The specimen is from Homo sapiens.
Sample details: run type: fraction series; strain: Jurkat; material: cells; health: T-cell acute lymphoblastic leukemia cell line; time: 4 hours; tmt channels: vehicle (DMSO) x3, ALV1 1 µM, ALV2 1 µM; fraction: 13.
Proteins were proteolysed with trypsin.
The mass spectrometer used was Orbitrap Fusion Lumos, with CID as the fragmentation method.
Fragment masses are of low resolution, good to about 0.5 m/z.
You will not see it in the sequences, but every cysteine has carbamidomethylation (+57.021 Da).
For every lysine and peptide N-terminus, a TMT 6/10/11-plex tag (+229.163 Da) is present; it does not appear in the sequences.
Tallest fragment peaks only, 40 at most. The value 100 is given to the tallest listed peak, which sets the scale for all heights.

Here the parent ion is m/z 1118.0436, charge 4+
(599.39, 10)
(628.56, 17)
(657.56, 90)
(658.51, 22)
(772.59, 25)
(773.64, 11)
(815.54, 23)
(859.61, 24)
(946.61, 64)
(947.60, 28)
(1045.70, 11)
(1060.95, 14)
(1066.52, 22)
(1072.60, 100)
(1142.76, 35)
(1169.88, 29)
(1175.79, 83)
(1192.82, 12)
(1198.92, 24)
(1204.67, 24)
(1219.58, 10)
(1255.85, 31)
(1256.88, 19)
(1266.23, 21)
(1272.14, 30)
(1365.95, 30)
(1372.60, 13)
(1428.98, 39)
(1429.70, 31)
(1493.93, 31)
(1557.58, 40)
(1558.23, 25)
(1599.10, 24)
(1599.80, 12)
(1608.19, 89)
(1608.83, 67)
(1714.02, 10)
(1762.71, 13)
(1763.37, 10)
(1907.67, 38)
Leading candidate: MPDIEPNSENNCSSSDIVNGHSEIEQTPLVSSDPALK
P(correct): 0.90
Also possible: none close
PTMs: only the fixed ones; Theoretical neutral mass: 4468.1416 Da; Share of listed intensity explained: 50%; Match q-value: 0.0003; Measured neutral mass: 4468.145 Da; Residues whose order the peaks leave open: M1-E5, P6-I17, V18-I24, E25-T27, P28-L29, P34-K37
Fragment ions: y4 at 657.56 | y5 at 772.59 | y6 at 859.61 | y7 at 946.61 | y8 at 1045.70 | y10 at 1255.85 | y10++ at 628.56 | y20++ at 1175.79 | b5 at 815.54 | b24++ at 1428.98 | b27++ at 1608.19 | b30++ at 1762.71 | y27++ or b26++ at 1557.58 | b27-H2O++ or b27-NH3++ at 1599.10 | y5 isotope at 773.64 | y7 isotope at 947.60 | y10 isotope at 1256.88